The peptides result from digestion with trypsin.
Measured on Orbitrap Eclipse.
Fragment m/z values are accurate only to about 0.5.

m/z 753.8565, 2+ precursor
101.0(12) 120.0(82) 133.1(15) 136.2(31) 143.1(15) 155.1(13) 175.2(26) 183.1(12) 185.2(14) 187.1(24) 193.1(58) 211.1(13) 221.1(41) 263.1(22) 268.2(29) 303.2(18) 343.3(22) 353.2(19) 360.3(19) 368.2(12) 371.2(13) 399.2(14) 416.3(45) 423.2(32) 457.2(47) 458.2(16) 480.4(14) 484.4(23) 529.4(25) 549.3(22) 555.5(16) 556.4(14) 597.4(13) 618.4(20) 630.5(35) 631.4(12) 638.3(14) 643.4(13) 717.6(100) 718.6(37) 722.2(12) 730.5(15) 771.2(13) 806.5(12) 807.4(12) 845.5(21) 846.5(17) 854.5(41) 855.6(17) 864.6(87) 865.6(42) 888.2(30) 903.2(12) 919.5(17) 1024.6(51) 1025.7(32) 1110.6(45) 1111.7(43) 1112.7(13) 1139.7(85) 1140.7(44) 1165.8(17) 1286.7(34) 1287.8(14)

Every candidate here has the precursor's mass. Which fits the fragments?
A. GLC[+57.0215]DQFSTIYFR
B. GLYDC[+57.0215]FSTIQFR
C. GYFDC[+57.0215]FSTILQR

Select C (GYFDC[+57.0215]FSTILQR).

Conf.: almost certain
Interpreted peaks:
120.0  Imm-F
136.2  Imm-Y
175.2  y1
193.1  a2
221.1  b2
303.2  y2
368.2  b3
399.2  y3-NH3
416.3  y3
529.4  y4
630.5  y5
631.4  y5 M+1
643.4  b5
717.6  y6
718.6  y6 M+1
864.6  y7
865.6  y7 M+1
1024.6  y8
1025.7  y8 M+1
1139.7  y9
1140.7  y9 M+1
1286.7  y10
1287.8  y10 M+1